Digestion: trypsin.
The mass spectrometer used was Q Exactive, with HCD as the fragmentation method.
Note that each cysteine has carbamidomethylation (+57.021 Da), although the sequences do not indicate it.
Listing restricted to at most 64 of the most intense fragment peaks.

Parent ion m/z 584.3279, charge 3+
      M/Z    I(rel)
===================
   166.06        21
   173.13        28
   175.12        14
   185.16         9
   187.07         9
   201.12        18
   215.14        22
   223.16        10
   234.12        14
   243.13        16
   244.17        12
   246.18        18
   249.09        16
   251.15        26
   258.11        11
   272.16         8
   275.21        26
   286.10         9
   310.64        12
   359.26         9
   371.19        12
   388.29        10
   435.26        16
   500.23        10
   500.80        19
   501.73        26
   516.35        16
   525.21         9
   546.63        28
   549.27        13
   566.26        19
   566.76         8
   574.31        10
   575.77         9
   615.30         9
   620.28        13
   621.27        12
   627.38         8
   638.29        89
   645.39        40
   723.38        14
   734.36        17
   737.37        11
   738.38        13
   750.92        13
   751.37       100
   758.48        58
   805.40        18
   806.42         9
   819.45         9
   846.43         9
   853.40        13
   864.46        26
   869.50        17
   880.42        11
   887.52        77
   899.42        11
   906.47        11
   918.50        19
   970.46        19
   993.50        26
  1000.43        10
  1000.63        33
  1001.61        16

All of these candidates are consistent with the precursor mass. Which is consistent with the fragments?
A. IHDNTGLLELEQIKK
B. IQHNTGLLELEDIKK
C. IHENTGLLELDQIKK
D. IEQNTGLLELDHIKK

Which one? A, IHDNTGLLELEQIKK. b and y ions that find a matching peak: 14 for A, 3 for B, 6 for C and 5 for D.

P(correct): 99%
Peak annotations:
* 751.37 = b7
* 638.29 = b6
* 887.52 = y7
* 758.48 = y6
* 645.39 = y5
* 546.63 = y14^3+
* 864.46 = b8
* 275.21 = y2
* 993.50 = b9
* 251.15 = b2
* 215.14 = LE-CO internal
* 500.80 = y8^2+
* 869.50 = y7-H2O
* 435.26 = y7-H2O^2+
* 243.13 = LE internal
* 516.35 = y4
* 620.28 = b6-H2O
* 750.92 = y13^2+
* 371.19 = LEQ internal
* 310.64 = b6-H2O^2+
* 258.11 = EQ internal
* 388.29 = y3
* 223.16 = a2
* 500.23 = ELEQ internal
* 819.45 = y14^2+
* 272.16 = TGL internal
* 627.38 = y5-H2O